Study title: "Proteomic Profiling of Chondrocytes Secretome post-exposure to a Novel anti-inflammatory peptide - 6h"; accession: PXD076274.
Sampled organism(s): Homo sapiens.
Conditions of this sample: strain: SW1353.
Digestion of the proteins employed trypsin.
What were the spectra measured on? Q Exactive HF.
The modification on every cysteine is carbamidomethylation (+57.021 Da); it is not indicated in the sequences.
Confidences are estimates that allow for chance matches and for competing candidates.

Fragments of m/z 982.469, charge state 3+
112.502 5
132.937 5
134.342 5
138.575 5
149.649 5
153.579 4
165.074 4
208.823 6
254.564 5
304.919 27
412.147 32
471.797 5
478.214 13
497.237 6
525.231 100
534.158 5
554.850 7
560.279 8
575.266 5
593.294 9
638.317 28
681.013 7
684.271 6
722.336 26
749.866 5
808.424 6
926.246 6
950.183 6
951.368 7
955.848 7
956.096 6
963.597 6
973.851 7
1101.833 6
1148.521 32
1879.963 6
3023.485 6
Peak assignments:
478.214: y4+
722.336: y6+ +PF
1148.521: y10+
412.147: b4+
525.231: b5+ +L
638.317: b6+ +I
808.424: b8+ +LG
497.237: a5+
Proposed peptide: [-17.0265]-QGENLILGFSIGGGIDQDPSQNPFSEDK
Certainty: fairly high
Theoretical neutral mass: 2944.3727 Da
Explained intensity: 56%
Species: Homo sapiens
Order taken from the database: Q1-N4, L7-G8, F9-D18, P19-N22, P23-F24, S25-K28